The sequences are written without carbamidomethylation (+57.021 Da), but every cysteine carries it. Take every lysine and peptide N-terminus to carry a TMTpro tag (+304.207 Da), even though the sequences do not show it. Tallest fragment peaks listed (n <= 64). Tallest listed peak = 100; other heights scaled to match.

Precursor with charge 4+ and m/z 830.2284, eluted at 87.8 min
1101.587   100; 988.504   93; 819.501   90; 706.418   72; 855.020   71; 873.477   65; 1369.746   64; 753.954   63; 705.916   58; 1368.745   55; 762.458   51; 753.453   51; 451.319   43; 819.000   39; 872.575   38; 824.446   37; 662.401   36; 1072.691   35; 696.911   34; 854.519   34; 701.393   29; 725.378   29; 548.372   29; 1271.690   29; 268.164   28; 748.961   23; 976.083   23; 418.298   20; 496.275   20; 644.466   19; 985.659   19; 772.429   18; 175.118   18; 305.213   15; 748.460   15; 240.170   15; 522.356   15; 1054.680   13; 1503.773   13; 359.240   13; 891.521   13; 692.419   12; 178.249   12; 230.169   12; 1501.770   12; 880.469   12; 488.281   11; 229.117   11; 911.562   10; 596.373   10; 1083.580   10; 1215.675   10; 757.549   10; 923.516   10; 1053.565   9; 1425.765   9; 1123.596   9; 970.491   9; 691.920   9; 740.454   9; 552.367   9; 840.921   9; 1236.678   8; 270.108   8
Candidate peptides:
* LLLLDLSHNSLLALEPGILDTANVEALR (prob. 0.99)
Modified residues: only the fixed ones | Chemical formula: C143[13C]7H254N36[15N]2O45 | Precursor error: -2.6 ppm | Explained intensity: 67% | Bond coverage: 21 of 27 | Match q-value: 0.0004 | From protein: Vasorin (VASN, Q6EMK4) | Protein positions: 171-198 | Organism: Homo sapiens | Measured neutral mass: 3316.884 Da | Order not shown by the fragments: H8-N9, L14-E15, G17-I18, N23-V24, A26-L27
Peak assignments: 175.118 = y1, 229.117 = internal LD, 268.164 = internal PGI, 305.213 = tag ion, 359.240 = y3, 418.298 = b1, 488.281 = y4, 496.275 = internal PGILD, 596.373 = b8-H2O^2, 644.466 = b3, 662.401 = b9^2, 696.911 = b10-H2O^2, 701.393 = y6, 705.916 = b10^2, 706.418 = b10^2 13C, 753.453 = b11-H2O^2, 753.954 = b11-H2O^2 13C, 757.549 = b4, 762.458 = b11^2, 772.429 = y7, 819.000 = b12^2, 854.519 = b13^2, 872.575 = b5, 873.477 = y8, 970.491 = y9-H2O, 985.659 = b6, 988.504 = y9, 1054.680 = b7-H2O, 1072.691 = b7, 1083.580 = y10-H2O, 1101.587 = y10, 1271.690 = y12, 1368.745 = y13, 1369.746 = y13 13C

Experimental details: Organism of origin: Homo sapiens. Experimental condition: strain: IMR-90; material: lung fibroblast culture supernatant (secretome); method: TMT multiplexed, Orbitrap Fusion Lumos; extract: tryptic peptides. Proteolytic enzyme: trypsin.